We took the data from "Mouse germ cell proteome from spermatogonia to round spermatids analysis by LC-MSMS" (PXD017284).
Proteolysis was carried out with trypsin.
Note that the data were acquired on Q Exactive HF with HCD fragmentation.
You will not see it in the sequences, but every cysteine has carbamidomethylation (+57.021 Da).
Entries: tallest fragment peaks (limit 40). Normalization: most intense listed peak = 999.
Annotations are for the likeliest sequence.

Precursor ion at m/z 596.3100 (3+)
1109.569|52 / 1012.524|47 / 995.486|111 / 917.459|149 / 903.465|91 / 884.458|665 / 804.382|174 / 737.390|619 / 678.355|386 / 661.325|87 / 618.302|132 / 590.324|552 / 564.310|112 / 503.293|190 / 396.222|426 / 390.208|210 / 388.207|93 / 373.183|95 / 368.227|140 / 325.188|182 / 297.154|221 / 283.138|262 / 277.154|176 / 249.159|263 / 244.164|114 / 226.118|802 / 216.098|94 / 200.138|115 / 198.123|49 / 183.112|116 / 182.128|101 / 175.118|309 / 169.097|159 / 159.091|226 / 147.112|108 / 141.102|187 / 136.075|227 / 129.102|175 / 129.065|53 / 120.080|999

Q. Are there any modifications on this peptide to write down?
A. No modifications to list.

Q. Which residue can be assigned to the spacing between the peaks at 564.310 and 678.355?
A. Measured gap 114.045 versus residue mass 114.043: a match to asparagine (N).

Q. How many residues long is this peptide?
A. The peptide is 16 residues long.

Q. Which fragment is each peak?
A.
175.118,y1 +R
390.208,y3 +SQ
503.293,y4 +L
590.324,y5 +S
737.390,y6 +F
884.458,y7 +F
1012.524,y8 +Q
1109.569,y9 +P
169.097,b2 +AP
297.154,b3 +Q
396.222,b4 +V
564.310,b6 +PA
678.355,b7 +N
903.465,b9 +PQ
373.183,y3-NH3
995.486,y8-NH3
661.325,b7-NH3
141.102,a2
368.227,a4
198.123,int(PQ-CO)
216.098,int(SQ)
226.118,int(PQ)
283.138,int(PAN)
325.188,int(PQV)
120.080,immonium F

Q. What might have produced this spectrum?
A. APQVPANPQFFSLSQR (very high)

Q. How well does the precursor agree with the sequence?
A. -4.5 ppm, based on a calculated m/z of 596.3127.

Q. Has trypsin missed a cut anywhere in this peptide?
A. The peptide contains none.

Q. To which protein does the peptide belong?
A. Uncharacterized protein (8030474K03Rik, Q8BZY1), residues 504 to 519.

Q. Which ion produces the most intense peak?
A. Peak at m/z 120.080, assigned immonium F: the immonium ion of phenylalanine.